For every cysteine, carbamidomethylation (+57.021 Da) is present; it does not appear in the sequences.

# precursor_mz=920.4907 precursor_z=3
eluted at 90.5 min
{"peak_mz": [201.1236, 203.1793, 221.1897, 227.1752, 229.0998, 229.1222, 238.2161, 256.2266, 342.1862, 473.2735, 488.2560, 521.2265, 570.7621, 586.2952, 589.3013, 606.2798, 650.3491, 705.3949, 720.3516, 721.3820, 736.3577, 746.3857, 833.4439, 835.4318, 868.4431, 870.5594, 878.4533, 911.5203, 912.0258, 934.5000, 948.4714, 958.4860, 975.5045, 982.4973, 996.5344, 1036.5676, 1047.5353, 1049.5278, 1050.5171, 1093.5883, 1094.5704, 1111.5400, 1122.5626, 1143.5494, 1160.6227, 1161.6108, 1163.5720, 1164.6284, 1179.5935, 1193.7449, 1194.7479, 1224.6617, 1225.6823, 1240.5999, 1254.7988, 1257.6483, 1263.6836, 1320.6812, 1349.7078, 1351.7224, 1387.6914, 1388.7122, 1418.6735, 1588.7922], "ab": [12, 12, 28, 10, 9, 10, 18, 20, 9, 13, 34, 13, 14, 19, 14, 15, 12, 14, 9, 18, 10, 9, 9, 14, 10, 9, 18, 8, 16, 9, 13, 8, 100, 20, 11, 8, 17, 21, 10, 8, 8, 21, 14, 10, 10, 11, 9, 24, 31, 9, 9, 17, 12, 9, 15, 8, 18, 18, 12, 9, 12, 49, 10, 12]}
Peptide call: ILANPLEGDIGAVFGLGFPPFTGGPFR (fairly confident, 90%)
Modified residues: none | Explained intensity: 29% | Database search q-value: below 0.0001 | Observed mass: 2758.450 Da | Residues whose order the peaks leave open: A3-I10, G15-L16, P20-R27
Fragment assignments: 227.1752 = b2 | 488.2560 = y9(2+) | 878.4533 = y8 | 958.4860 = y9-NH3 | 975.5045 = y9 | 1036.5676 = b10 | 1093.5883 = b11 | 1122.5626 = y10 | 1164.6284 = b12 | 1179.5935 = y11 | 1263.6836 = b13 | 1349.7078 = y13

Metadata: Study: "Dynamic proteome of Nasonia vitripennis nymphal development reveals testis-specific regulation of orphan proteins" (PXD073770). Material from Nasonia vitripennis was analysed. Proteins were digested with trypsin. Spectra were acquired on Q Exactive HF.